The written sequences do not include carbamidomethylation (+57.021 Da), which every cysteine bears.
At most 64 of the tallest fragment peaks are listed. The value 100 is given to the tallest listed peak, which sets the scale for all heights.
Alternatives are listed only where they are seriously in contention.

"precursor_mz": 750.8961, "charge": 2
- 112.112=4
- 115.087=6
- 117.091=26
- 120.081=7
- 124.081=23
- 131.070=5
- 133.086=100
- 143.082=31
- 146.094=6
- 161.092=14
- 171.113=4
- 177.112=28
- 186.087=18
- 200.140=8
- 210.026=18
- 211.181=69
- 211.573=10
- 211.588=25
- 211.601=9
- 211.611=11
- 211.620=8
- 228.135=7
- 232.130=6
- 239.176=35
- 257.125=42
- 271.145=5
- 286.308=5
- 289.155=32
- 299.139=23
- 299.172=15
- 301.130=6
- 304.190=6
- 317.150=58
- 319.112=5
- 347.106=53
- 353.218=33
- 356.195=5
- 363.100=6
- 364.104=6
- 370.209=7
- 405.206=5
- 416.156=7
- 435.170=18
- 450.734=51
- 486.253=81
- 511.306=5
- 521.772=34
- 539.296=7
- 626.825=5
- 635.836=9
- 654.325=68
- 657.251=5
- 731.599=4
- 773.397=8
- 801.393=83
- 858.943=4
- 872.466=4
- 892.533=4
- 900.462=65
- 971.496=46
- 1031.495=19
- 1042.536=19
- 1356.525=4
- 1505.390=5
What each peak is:
112.112,a_1+
120.081,F immonium
143.082,y_2-H2O+
161.092,y_2+
211.181,a_2+
232.130,y_3+
239.176,b_2+
257.125,int. AAN
299.172,int. ANL
353.218,b_3+
356.195,int. VAAN
370.209,int. AANL
416.156,int. NWD
511.306,a_4+
539.296,b_4+
654.325,b_5+
773.397,a_6+
801.393,b_6+
872.466,a_7+
900.462,b_7+
971.496,b_8+
1042.536,b_9+
Candidate peptides:
1. (+26)-LVNWDFVAANLAAA, 0.85
2. something else, 0.15
PTMs: an acetaldehyde adduct on the N-terminus
Calculated mass: 1499.7773 Da
Error: +0.3 ppm
Intensity explained: 43%
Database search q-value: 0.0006
From protein: Superoxide dismutase [Fe] (sodB, P77968)
Residues: 186-199
Precursor neutral mass: 1499.778 Da

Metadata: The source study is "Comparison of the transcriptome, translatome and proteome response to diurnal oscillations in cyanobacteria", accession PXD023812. Species of origin: Synechocystis sp. PCC 6803 substr. GT-I. Sample conditions: strain: PCC 6803 substrain GT-I; material: cells; medium: BG-11; setting: turbidostat photobioreactor, artificial day-night light regime, 7% CO2. The proteins were cleaved with trypsin. Measured on Q Exactive HF (HCD).